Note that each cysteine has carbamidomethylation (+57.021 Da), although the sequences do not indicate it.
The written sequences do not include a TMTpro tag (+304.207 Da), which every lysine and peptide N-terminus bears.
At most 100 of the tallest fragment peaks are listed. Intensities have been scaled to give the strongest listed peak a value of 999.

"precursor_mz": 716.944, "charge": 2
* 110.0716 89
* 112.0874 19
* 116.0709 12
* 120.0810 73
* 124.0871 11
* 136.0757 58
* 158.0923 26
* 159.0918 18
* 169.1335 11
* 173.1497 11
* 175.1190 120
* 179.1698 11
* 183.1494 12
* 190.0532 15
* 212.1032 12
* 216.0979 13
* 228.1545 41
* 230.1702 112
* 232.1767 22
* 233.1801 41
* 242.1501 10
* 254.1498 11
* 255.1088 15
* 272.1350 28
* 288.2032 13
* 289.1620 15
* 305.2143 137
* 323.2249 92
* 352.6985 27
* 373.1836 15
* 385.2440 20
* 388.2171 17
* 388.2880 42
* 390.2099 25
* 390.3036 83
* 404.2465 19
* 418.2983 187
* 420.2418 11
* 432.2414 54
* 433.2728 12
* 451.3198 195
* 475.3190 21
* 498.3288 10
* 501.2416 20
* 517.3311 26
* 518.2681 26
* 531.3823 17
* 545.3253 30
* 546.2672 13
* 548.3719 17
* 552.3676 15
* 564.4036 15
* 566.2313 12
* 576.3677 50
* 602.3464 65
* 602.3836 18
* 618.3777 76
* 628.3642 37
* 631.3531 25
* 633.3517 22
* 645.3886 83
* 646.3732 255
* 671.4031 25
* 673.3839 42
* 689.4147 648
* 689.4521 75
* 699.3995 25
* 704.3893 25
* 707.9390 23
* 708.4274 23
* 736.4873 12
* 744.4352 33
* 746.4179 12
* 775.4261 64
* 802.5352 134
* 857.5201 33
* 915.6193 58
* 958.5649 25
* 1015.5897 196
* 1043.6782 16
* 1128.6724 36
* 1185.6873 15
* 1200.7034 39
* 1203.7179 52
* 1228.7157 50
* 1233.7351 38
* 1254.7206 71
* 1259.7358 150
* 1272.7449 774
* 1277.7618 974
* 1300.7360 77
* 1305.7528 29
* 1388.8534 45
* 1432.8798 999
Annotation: 112.0874 (imm(R-NH3)), 158.0923 (y1-NH3), 175.1190 (y1), 272.1350 (y2-NH3), 289.1620 (y2), 305.2143 (tag ion), 373.1836 (y3-NH3), 390.2099 (y3), 390.3036 (a1), 418.2983 (b1), 475.3190 (b2), 501.2416 (y4-NH3), 518.2681 (y4), 548.3719 (a3), 576.3677 (b3), 631.3531 (y5), 689.4521 (b4), 707.9390 (parent-H2O(2+)), 708.4274 (parent-NH3(2+)), 744.4352 (y6), 802.5352 (b5), 857.5201 (y7), 915.6193 (b6), 958.5649 (y8), 1015.5897 (y9), 1043.6782 (b7), 1432.8798 (parent)
Proposed peptide: IGTILIQTNR (99%)
Modifications: only the fixed ones; Molecular formula: C57[13C]7H114N16[15N]2O18; Monoisotopic mass: 1431.8734 Da; Share of listed intensity explained: 33%; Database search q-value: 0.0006; From protein: Uridine-cytidine kinase (LOC103060004, A0A9F5IPR5); Position in protein: 404-413; Taxon: Python bivittatus; Observed mass: 1431.873 Da; Order not fixed by the main ion series: none

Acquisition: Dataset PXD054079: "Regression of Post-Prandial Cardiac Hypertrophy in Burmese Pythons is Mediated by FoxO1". Species of origin: Python bivittatus. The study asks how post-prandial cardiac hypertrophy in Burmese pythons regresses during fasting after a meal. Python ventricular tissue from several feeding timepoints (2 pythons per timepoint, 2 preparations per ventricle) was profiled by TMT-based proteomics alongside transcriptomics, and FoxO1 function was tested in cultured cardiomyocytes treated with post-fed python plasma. Experimental condition: material: heart ventricle tissue; mixed: pooled feeding timepoints (TMT multiplex). Proteolytic enzyme: trypsin. The instrument used was Q Exactive HF-X. Fragment m/z values are singly charged equivalents where a charge could be assigned, and as recorded otherwise.